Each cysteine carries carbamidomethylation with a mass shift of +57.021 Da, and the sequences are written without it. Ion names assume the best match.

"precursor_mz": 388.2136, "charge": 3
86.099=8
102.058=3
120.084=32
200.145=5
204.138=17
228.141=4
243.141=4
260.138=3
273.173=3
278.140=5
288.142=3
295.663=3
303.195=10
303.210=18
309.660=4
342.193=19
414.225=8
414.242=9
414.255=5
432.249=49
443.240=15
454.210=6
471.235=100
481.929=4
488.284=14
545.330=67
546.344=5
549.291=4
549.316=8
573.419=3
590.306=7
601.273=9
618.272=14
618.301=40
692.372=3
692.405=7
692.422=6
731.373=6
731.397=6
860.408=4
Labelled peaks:
86.099,imm. L/I
120.084,imm. F
204.138,y2+
228.141,b2+
273.173,y5++
303.210,y3+
309.660,b5++
342.193,b3+
414.242,y4-H2O+
432.249,y4+
443.240,a4+
454.210,b4-NH3+
471.235,b4+
545.330,y5+
590.306,a5+
601.273,b5-NH3+
618.301,b5+
692.405,y6+
731.373,b6+
What it could be:
- RANEFLEVGK (very strong, 99%)
Calculated monoisotopic mass: 1161.6142 Da | Error: +4.1 ppm | From protein: Eukaryotic translation initiation factor 3 subunit A (EIF3A, Q14152) | Protein positions: 14-23

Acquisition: The sample is from Homo sapiens. The peptides result from digestion with trypsin. MS instrument: TripleTOF 5600.